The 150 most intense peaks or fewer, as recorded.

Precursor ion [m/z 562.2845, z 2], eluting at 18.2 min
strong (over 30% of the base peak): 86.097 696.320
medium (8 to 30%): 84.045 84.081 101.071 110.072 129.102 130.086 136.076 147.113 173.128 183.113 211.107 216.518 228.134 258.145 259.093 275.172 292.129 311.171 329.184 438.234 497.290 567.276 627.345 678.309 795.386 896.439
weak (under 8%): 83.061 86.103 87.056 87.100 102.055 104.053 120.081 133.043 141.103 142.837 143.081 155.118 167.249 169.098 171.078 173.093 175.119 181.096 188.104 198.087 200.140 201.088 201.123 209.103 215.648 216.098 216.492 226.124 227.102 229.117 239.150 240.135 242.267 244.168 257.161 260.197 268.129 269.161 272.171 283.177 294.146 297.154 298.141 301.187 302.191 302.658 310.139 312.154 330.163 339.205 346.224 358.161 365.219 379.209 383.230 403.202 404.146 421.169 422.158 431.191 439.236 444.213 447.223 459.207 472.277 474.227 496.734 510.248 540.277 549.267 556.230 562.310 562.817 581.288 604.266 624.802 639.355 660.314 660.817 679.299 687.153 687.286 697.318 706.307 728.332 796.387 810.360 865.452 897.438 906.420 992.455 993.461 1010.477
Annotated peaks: 84.045 [imm(E-H2O)] | 84.081 [imm(K-NH3)] | 86.097 [imm(L/I)] | 87.056 [imm(N)] | 87.100 [imm(L/I) M+1] | 101.071 [imm(Q)] | 102.055 [imm(E)] | 129.102 [y1-H2O] | 130.086 [y1-NH3] | 136.076 [imm(Y)] | 147.113 [y1] | 173.128 [internal TV-CO] | 183.113 [internal TV-H2O] | 188.104 [internal NT-CO] | 198.087 [internal NT-H2O] | 200.140 [a2] | 201.123 [internal TV] | 211.107 [b2-NH3] | 216.098 [internal NT] | 228.134 [b2] | 229.117 [internal VE] | 257.161 [y2-H2O] | 258.145 [y2-NH3] | 259.093 [internal EE] | 275.172 [y2] | 292.129 [internal YQ] | 301.187 [a3] | 311.171 [b3-H2O] | 312.154 [b3-NH3] | 329.184 [b3] | 330.163 [internal TVE] | 358.161 [internal VEE] | 404.146 [internal EEY-H2O] | 421.169 [internal EYQ] | 422.158 [internal EEY] | 438.234 [y3] | 439.236 [y3 M+1] | 459.207 [internal TVEE] | 496.734 [y8-H2O^2] | 549.267 [y4-H2O] | 567.276 [y4] | 678.309 [y5-H2O] | 679.299 [y5-NH3] | 696.320 [y5] | 697.318 [y5 M+1] | 795.386 [y6] | 796.387 [y6 M+1] | 896.439 [y7] | 897.438 [y7 M+1] | 992.455 [y8-H2O] | 993.461 [y8-NH3] | 1010.477 [y8]
Matches:
- LNTVEEYQK, probability 0.99
Mods: none | Monoisotopic mass: 1122.5557 Da | Intensity explained: 68% | Bonds covered: 8 of 8 | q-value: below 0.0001 | Source protein: T-complex protein 1 subunit eta (EmuJ_000576700, A0A068Y841) | Organism: Echinococcus multilocularis | Measured neutral mass: 1122.554 Da | Order not fixed by the main ion series: none

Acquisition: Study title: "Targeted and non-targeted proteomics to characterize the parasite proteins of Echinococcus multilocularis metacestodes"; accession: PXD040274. The material is from Echinococcus multilocularis. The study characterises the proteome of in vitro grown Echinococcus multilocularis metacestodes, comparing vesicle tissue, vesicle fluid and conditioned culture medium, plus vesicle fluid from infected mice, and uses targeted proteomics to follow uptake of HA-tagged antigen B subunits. Conditions of this sample: material: metacestode vesicle tissue; method: nanoLC C18, Q Exactive, data-dependent label-free. Cleavage enzyme: trypsin. How were the ions fragmented? By HCD.